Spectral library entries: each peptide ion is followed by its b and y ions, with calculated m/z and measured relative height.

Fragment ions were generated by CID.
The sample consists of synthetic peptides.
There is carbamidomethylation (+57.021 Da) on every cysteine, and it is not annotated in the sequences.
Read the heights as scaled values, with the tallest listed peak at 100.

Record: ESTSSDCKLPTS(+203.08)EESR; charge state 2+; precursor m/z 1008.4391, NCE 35
mz 391.194 abund 10 = y3+
mz 405.162 abund 4 = b4+
mz 520.236 abund 19 = y4+
mz 553.245 abund 8 = b10++
mz 603.769 abund 45 = b11++
mz 607.221 abund 45 = b6+
mz 705.332 abund 60 = y10++
mz 748.825 abund 18 = b12++
mz 762.846 abund 1 = y11++
mz 767.251 abund 2 = b7+
mz 806.362 abund 92 = y12++
mz 810.348 abund 10 = y5+
mz 849.878 abund 8 = y13++
mz 877.867 abund 23 = b14++
mz 895.346 abund 44 = b8+
mz 900.402 abund 7 = y14++
mz 911.395 abund 28 = y6+
mz 921.383 abund 9 = b15++
mz 943.918 abund 47 = y15++
mz 1121.532 abund 64 = y8+
mz 1206.531 abund 59 = b11+
mz 1249.627 abund 11 = y9+
mz 1409.658 abund 100 = y10+
mz 1524.685 abund 5 = y11+
mz 1611.717 abund 1 = y12+
mz 1625.685 abund 3 = b13+
mz 1754.727 abund 6 = b14+

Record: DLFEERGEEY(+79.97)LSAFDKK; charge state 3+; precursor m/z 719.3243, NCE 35
mz 229.118 abund 3 = b2+
mz 275.208 abund 14 = y2+
mz 304.674 abund 1 = y5++
mz 348.190 abund 2 = y6++
mz 376.187 abund 3 = b3+
mz 390.235 abund 3 = y3+
mz 395.690 abund 1 = b6++
mz 404.732 abund 2 = y7++
mz 424.201 abund 1 = b7++
mz 488.722 abund 1 = b8++
mz 505.229 abund 2 = b4+
mz 526.247 abund 6 = y8++
mz 537.303 abund 8 = y4+
mz 553.243 abund 4 = b9++
mz 590.768 abund 5 = y9++
mz 608.340 abund 11 = y5+
mz 634.272 abund 6 = b5+
mz 655.289 abund 8 = y10++
mz 674.758 abund 30 = b10++
mz 683.800 abund 13 = y11++
mz 695.372 abund 27 = y6+
mz 731.300 abund 4 = b11++
mz 761.851 abund 11 = y12++
mz 774.816 abund 10 = b12++
mz 790.373 abund 5 = b6+
mz 808.456 abund 9 = y7+
mz 810.335 abund 3 = b13++
mz 826.372 abund 14 = y13++
mz 847.394 abund 2 = b7+
mz 883.869 abund 7 = b14++
mz 890.893 abund 25 = y14++
mz 941.383 abund 8 = b15++
mz 964.427 abund 100 = y15++
mz 976.437 abund 8 = b8+
mz 1005.430 abund 3 = b16++
mz 1051.486 abund 4 = y8+
mz 1105.480 abund 6 = b9+
mz 1180.529 abund 2 = y9+
mz 1348.509 abund 6 = b10+
mz 1461.593 abund 4 = b11+
mz 1619.662 abund 1 = b13+

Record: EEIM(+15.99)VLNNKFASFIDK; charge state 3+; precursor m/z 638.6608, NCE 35
mz 259.092 abund 2 = b2+
mz 262.140 abund 2 = y2+
mz 340.684 abund 2 = y6++
mz 372.177 abund 1 = b3+
mz 375.224 abund 2 = y3+
mz 414.219 abund 9 = y7++
mz 478.266 abund 9 = y8++
mz 519.212 abund 3 = b4+
mz 522.292 abund 5 = y4+
mz 535.287 abund 60 = y9++
mz 544.276 abund 2 = b9++
mz 592.309 abund 100 = y10++
mz 609.324 abund 33 = y5+
mz 618.280 abund 9 = b5+
mz 648.851 abund 51 = y11++
mz 680.361 abund 37 = y6+
mz 698.385 abund 37 = y12++
mz 731.364 abund 2 = b6+
mz 770.379 abund 3 = b13++
mz 771.903 abund 50 = y13++
mz 827.430 abund 33 = y7+
mz 828.445 abund 42 = y14++
mz 845.407 abund 1 = b7+
mz 884.435 abund 3 = b15++
mz 1069.568 abund 15 = y9+
mz 1087.545 abund 1 = b9+

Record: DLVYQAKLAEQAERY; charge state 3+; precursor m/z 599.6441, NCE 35
mz 182.081 abund 1 = y1+
mz 229.118 abund 11 = b2+
mz 328.187 abund 11 = b3+
mz 333.664 abund 1 = y5++
mz 338.182 abund 2 = y2+
mz 398.185 abund 2 = y6++
mz 433.704 abund 2 = y7++
mz 466.266 abund 1 = b8++
mz 467.225 abund 10 = y3+
mz 490.246 abund 3 = y8++
mz 491.250 abund 6 = b4+
mz 501.785 abund 3 = b9++
mz 538.262 abund 10 = y4+
mz 554.293 abund 5 = y9++
mz 566.306 abund 7 = b10++
mz 589.812 abund 10 = y10++
mz 619.309 abund 2 = b5+
mz 630.335 abund 8 = b11++
mz 653.841 abund 10 = y11++
mz 666.321 abund 19 = y5+
mz 690.346 abund 3 = b6+
mz 730.375 abund 2 = b13++
mz 735.373 abund 100 = y12++
mz 784.907 abund 61 = y13++
mz 795.363 abund 6 = y6+
mz 808.426 abund 18 = b14++
mz 818.441 abund 2 = b7+
mz 866.400 abund 1 = y7+
mz 931.525 abund 2 = b8+
mz 1002.562 abund 3 = b9+
mz 1131.604 abund 1 = b10+

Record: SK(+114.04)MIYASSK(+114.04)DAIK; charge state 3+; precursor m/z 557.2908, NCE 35
mz 223.634 abund 1 = y4++
mz 231.112 abund 1 = b3++
mz 260.197 abund 10 = y2+
mz 287.655 abund 2 = b4++
mz 330.177 abund 20 = b2+
mz 331.234 abund 24 = y3+
mz 344.703 abund 9 = y5++
mz 369.186 abund 6 = b5++
mz 388.219 abund 26 = y6++
mz 404.705 abund 40 = b6++
mz 431.735 abund 75 = y7++
mz 446.261 abund 33 = y4+
mz 448.221 abund 10 = b7++
mz 461.218 abund 16 = b3+
mz 467.254 abund 24 = y8++
mz 491.737 abund 6 = b8++
mz 548.785 abund 44 = y9++
mz 574.302 abund 33 = b4+
mz 605.327 abund 26 = y10++
mz 612.806 abund 18 = b9++
mz 670.319 abund 100 = b10++
mz 688.399 abund 43 = y5+
mz 705.838 abund 19 = b11++
mz 737.365 abund 45 = b5+
mz 762.380 abund 65 = b12++
mz 775.431 abund 42 = y6+
mz 791.917 abund 5 = y12++
mz 808.402 abund 59 = b6+
mz 862.463 abund 50 = y7+
mz 895.434 abund 12 = b7+
mz 933.500 abund 12 = y8+
mz 982.466 abund 3 = b8+
mz 1096.563 abund 2 = y9+

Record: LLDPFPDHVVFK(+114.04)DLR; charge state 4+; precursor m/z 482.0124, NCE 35
mz 227.175 abund 8 = b2+
mz 288.203 abund 7 = y2+
mz 342.202 abund 6 = b3+
mz 396.722 abund 2 = y5++
mz 403.230 abund 2 = y3+
mz 439.255 abund 2 = b4+
mz 447.242 abund 2 = y10+++
mz 468.235 abund 4 = b8++
mz 496.265 abund 5 = y11+++
mz 508.273 abund 1 = b12+++
mz 528.616 abund 42 = y12+++
mz 546.616 abund 3 = b13+++
mz 567.303 abund 100 = b10++
mz 604.653 abund 6 = y14+++
mz 670.359 abund 11 = y10++
mz 743.894 abund 2 = y11++
mz 792.436 abund 4 = y5+

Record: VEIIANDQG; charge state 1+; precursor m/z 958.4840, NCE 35
mz 319.125 abund 2 = y3+
mz 342.202 abund 6 = b3+
mz 433.168 abund 11 = y4+
mz 455.286 abund 13 = b4+
mz 504.205 abund 50 = y5+
mz 526.324 abund 25 = b5+
mz 617.289 abund 38 = y6+
mz 640.366 abund 26 = b6+
mz 730.373 abund 27 = y7+
mz 755.393 abund 78 = b7+
mz 859.416 abund 2 = y8+
mz 883.452 abund 100 = b8+

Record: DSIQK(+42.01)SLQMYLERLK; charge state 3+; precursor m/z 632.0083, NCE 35
mz 203.066 abund 1 = b2+
mz 316.150 abund 2 = b3+
mz 416.298 abund 1 = y3+
mz 444.209 abund 2 = b4+
mz 476.768 abund 1 = y7++
mz 537.268 abund 1 = b9++
mz 540.797 abund 2 = y8++
mz 545.341 abund 1 = y4+
mz 597.339 abund 7 = y9++
mz 614.314 abund 16 = b5+
mz 640.855 abund 27 = y10++
mz 658.425 abund 1 = y5+
mz 725.908 abund 55 = y11++
mz 789.937 abund 100 = y12++
mz 821.488 abund 1 = y6+
mz 846.479 abund 26 = y13++
mz 874.456 abund 1 = b14++